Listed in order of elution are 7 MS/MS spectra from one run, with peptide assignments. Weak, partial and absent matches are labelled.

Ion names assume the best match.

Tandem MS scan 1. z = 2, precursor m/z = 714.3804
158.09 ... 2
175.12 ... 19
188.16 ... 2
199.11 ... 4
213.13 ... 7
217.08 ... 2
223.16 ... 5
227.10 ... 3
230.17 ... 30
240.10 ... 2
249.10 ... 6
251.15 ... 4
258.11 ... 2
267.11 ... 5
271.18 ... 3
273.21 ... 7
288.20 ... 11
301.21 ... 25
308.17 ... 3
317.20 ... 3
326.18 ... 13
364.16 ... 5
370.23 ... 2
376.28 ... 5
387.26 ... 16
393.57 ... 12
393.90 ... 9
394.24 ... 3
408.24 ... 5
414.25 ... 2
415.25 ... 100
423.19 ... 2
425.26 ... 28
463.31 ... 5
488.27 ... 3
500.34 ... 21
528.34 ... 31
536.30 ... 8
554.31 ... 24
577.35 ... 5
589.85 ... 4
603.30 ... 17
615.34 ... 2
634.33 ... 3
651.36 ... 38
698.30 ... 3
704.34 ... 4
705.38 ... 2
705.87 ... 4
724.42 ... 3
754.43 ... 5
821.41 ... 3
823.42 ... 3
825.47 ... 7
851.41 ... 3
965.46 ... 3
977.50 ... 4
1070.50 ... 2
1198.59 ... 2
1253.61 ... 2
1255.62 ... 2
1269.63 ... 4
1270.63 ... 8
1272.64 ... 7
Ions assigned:
376.28,y1+
463.31,y2+
577.35,y3+
724.42,y4+
825.47,y5+
317.20,b1+
488.27,b3+
603.30,b4+
704.34,b5+
851.41,b6+
965.46,b7+
823.42,a6+
705.38,p-H2O++
705.87,p-NH3++
230.17,intact tag
Putative IDs:
1. (+229.16)-SGNDTFNSK(+229.16) (strong, 90%)
PTMs: a TMT 6/10/11-plex tag on the N-terminus and a TMT 6/10/11-plex tag on K9; Calculated monoisotopic mass: 1426.7458 Da; Matched intensity: 17%; Bonds covered: 7 of 8; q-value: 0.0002; Source protein: MTOR-associated protein MEAK7 (Dmel\CG5149, Q9VM22); Measured neutral mass: 1426.746 Da

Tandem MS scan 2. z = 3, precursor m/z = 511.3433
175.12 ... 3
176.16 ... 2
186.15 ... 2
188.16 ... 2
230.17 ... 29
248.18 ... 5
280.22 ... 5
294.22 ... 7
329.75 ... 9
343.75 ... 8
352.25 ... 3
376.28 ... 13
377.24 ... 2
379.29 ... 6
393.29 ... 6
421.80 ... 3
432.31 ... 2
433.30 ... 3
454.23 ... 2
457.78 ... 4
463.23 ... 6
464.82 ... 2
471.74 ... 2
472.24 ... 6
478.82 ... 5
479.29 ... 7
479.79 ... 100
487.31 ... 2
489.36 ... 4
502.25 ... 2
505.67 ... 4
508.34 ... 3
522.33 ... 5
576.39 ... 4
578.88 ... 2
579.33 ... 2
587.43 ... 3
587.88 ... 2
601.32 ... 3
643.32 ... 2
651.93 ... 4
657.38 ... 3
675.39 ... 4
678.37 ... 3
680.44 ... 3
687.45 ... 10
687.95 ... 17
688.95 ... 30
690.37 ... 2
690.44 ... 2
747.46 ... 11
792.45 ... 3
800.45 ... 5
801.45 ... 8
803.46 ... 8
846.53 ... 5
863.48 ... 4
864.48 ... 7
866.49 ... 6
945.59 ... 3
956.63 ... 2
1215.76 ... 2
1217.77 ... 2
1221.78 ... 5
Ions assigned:
376.28,y1+
587.43,b1+
294.22,b1++
343.75,b2++
393.29,b3++
578.88,b6++
487.31,y2-H2O+
505.67,p-NH3+++
230.17,intact tag
Putative IDs:
1. (+229.16)-K(+229.16)VVELEK(+229.16) (weak, 50%)
2. none of these (weak, 50%)
Measured neutral mass: 1531.008 Da

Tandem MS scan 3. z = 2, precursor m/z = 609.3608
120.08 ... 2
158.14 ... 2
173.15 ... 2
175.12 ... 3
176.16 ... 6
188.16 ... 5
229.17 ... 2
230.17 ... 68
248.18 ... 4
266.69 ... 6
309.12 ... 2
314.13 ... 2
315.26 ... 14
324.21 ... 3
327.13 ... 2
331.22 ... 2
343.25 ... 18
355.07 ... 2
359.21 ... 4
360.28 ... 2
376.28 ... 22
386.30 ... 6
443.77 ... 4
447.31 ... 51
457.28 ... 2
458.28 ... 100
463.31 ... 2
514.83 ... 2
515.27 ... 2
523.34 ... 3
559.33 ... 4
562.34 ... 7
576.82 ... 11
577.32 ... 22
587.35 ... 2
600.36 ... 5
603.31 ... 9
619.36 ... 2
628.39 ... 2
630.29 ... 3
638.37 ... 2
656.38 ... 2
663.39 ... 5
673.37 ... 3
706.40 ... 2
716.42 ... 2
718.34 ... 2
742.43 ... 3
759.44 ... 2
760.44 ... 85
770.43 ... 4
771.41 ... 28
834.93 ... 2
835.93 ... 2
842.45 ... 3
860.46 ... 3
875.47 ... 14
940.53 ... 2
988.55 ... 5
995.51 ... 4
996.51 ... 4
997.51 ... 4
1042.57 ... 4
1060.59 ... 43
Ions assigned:
376.28,y1+
447.31,y2+
562.34,y3+
663.39,y4+
760.44,y5+
875.47,y6+
343.25,b1+
458.28,b2+
656.38,b4+
771.41,b5+
842.45,b6+
742.43,y5-H2O+
638.37,b4-H2O+
315.26,a1+
628.39,a4+
600.36,p-H2O++
314.13,internal DPT
230.17,intact tag
Putative IDs:
1. (+229.16)-LDPTDAK(+229.16) (very strong, 99%)
PTMs: a TMT 6/10/11-plex tag on the N-terminus and a TMT 6/10/11-plex tag on K7; Calculated monoisotopic mass: 1216.7069 Da; Matched intensity: 67%; Bonds covered: 6 of 6; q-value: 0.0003; Measured neutral mass: 1216.707 Da

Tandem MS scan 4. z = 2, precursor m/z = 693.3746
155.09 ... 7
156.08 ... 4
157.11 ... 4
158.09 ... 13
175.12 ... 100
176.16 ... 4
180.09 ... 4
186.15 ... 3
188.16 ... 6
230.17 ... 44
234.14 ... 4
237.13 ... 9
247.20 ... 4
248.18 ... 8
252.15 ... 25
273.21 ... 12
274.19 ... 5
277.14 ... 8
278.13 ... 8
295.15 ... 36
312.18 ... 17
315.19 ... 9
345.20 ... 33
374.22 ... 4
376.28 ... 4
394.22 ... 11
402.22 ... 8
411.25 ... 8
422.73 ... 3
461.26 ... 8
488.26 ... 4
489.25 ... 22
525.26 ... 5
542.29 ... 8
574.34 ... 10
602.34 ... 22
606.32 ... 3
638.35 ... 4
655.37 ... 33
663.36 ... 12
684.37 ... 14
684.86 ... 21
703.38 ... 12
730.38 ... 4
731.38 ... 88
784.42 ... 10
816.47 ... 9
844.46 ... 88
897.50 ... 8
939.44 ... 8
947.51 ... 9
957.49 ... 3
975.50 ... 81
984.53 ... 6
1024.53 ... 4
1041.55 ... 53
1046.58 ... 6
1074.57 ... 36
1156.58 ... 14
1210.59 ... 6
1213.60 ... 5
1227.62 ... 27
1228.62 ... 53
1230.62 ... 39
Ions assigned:
175.12,y1+
312.18,y2+
411.25,y3+
542.29,y4+
655.37,y5+
784.42,y6+
897.50,y7+
984.53,y8+
1041.55,y9+
345.20,b1+
402.22,b2+
489.25,b3+
602.34,b4+
731.38,b5+
844.46,b6+
975.50,b7+
1074.57,b8+
606.32,b9++
157.11,y1-H2O+
158.09,y1-NH3+
295.15,y2-NH3+
394.22,y3-NH3+
525.26,y4-NH3+
638.35,y5-NH3+
1024.53,y9-NH3+
957.49,b7-H2O+
374.22,a2+
461.26,a3+
574.34,a4+
703.38,a5+
816.47,a6+
947.51,a7+
1046.58,a8+
684.37,p-H2O++
684.86,p-NH3++
237.13,internal VH
230.17,intact tag
Putative IDs:
1. (+229.16)-DGSLELMVHR (very strong, 99%)
PTMs: a TMT 6/10/11-plex tag on the N-terminus; Calculated monoisotopic mass: 1384.7336 Da; Matched intensity: 75%; Bonds covered: 9 of 9; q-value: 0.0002; Source protein: Alpha-mannosidase (LManII, Q8IPB7); Measured neutral mass: 1384.735 Da

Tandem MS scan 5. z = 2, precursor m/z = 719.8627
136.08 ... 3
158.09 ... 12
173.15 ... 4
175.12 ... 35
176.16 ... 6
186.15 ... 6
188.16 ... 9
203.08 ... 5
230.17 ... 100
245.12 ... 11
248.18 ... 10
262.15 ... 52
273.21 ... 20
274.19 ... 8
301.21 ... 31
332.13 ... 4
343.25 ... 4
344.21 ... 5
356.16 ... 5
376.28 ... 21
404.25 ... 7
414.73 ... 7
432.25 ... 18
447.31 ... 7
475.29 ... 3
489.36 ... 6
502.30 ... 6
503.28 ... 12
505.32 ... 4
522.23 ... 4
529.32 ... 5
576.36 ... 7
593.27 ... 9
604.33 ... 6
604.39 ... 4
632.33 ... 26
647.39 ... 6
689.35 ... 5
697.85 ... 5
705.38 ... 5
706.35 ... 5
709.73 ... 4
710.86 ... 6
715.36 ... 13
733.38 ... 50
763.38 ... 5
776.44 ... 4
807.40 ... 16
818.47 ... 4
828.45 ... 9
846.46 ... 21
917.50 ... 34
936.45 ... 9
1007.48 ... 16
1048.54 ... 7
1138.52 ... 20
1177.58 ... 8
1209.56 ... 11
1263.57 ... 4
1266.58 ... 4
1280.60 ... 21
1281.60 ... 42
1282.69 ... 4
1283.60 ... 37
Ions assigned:
175.12,y1+
262.15,y2+
522.23,y4+
593.27,y5+
706.35,y6+
807.40,y7+
936.45,y8+
1007.48,y9+
1138.52,y10+
301.21,b1+
432.25,b2+
503.28,b3+
632.33,b4+
733.38,b5+
846.46,b6+
917.50,b7+
1048.54,b8+
1177.58,b9+
158.09,y1-NH3+
245.12,y2-NH3+
715.36,b5-H2O+
828.45,b6-H2O+
273.21,a1+
404.25,a2+
475.29,a3+
604.33,a4+
705.38,a5+
818.47,a6+
710.86,p-H2O++
203.08,internal MA
332.13,internal MAE
230.17,intact tag
Putative IDs:
1. (+229.16)-AMAETIAMESR (very strong, 99%)
PTMs: a TMT 6/10/11-plex tag on the N-terminus; Calculated monoisotopic mass: 1437.7159 Da; Matched intensity: 68%; Bonds covered: 10 of 10; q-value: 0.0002; Source protein: 3-dehydrosphinganine reductase (Kdsr, Q9VBU5); Measured neutral mass: 1437.711 Da

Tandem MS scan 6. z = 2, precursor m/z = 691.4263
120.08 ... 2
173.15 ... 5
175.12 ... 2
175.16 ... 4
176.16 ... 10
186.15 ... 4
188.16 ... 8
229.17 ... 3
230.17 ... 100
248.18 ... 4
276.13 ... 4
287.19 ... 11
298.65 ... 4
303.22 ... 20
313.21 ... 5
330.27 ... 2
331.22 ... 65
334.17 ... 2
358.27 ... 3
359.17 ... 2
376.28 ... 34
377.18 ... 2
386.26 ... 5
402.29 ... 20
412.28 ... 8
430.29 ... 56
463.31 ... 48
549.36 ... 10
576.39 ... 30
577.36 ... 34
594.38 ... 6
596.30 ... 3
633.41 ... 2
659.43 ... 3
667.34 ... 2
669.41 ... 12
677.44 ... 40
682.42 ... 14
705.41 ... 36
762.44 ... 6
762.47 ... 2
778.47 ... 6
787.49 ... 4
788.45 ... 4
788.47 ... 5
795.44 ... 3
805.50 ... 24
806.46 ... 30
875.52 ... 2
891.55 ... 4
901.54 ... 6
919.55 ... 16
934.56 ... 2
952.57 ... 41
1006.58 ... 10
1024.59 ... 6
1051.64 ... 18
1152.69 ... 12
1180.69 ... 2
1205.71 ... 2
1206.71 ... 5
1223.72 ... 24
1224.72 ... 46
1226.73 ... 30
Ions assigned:
376.28,y1+
463.31,y2+
576.39,y3+
677.44,y4+
805.50,y5+
952.57,y6+
1051.64,y7+
331.22,b1+
430.29,b2+
577.36,b3+
705.41,b4+
806.46,b5+
919.55,b6+
1006.58,b7+
358.27,y1-H2O+
659.43,y4-H2O+
787.49,y5-H2O+
788.47,y5-NH3+
934.56,y6-H2O+
412.28,b2-H2O+
788.45,b5-H2O+
901.54,b6-H2O+
303.22,a1+
402.29,a2+
549.36,a3+
778.47,a5+
891.55,a6+
682.42,p-H2O++
276.13,internal FQ
359.17,internal FQT-H2O
377.18,internal FQT
120.08,immonium F
230.17,intact tag
Putative IDs:
1. (+229.16)-TVFQTLSK(+229.16) (very strong, 99%)
PTMs: a TMT 6/10/11-plex tag on the N-terminus and a TMT 6/10/11-plex tag on K8; Calculated monoisotopic mass: 1380.8382 Da; Matched intensity: 75%; Bonds covered: 7 of 7; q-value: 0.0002; Source protein: GM14138p (PP2C, Q9VR62); Measured neutral mass: 1380.838 Da

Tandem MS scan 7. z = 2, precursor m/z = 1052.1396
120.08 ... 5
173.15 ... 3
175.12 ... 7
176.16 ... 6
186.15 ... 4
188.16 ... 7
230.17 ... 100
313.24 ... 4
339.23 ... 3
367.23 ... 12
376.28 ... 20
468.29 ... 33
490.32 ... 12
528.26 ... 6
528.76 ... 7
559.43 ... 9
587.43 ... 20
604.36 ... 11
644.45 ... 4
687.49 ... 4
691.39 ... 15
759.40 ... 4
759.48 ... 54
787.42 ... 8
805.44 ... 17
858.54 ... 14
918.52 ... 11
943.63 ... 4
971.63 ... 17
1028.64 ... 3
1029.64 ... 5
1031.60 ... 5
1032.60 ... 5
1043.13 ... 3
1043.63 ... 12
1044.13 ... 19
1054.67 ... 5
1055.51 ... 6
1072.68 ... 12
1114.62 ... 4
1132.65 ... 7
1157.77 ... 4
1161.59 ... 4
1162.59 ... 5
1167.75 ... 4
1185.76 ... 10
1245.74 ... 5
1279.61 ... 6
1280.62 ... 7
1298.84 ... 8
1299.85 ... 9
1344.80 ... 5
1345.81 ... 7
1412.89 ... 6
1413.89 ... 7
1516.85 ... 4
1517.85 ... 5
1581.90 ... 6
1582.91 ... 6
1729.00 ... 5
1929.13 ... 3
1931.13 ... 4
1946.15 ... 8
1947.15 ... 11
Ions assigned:
376.28,y1+
490.32,y2+
604.36,y3+
691.39,y4+
805.44,y5+
918.52,y6+
1031.60,y7+
1132.65,y8+
1245.74,y9+
1344.80,y10+
1516.85,y12+
587.43,b1+
644.45,b2+
759.48,b3+
858.54,b4+
971.63,b5+
1072.68,b6+
1185.76,b7+
1298.84,b8+
1412.89,b9+
787.42,y5-H2O+
1054.67,b6-H2O+
1167.75,b7-H2O+
559.43,a1+
943.63,a5+
1157.77,a7+
1043.13,p-H2O++
1043.63,p-NH3++
230.17,intact tag
1032.60,y7+ 13C
1044.13,p-NH3++ 13C
1299.85,b8+ 13C
1345.81,y10+ 13C
1413.89,b9+ 13C
1517.85,y12+ 13C
Putative IDs:
1. (+229.16)-K(+229.16)GDVLTLLNSNNK(+229.16) (very strong, 99%)
PTMs: a TMT 6/10/11-plex tag on the N-terminus, a TMT 6/10/11-plex tag on K1 and a TMT 6/10/11-plex tag on K13; Calculated monoisotopic mass: 2102.2668 Da; Matched intensity: 71%; Bonds covered: 12 of 12; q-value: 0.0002; Source protein: Spectrin alpha chain (alpha-Spec, P13395); Measured neutral mass: 2102.265 Da

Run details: Species of origin: Drosophila melanogaster. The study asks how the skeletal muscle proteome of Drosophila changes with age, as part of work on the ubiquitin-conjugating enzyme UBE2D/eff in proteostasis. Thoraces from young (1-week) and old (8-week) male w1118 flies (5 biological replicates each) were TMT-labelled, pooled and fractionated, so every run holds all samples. Recorded for this sample: run type: fraction series; strain: w1118; material: thorax (skeletal muscle), male; mixed conditions: age 1 week and 8 weeks; fraction: 13. The digestion used trypsin. Spectra were acquired by HCD fragmentation; the instrument was Orbitrap Fusion.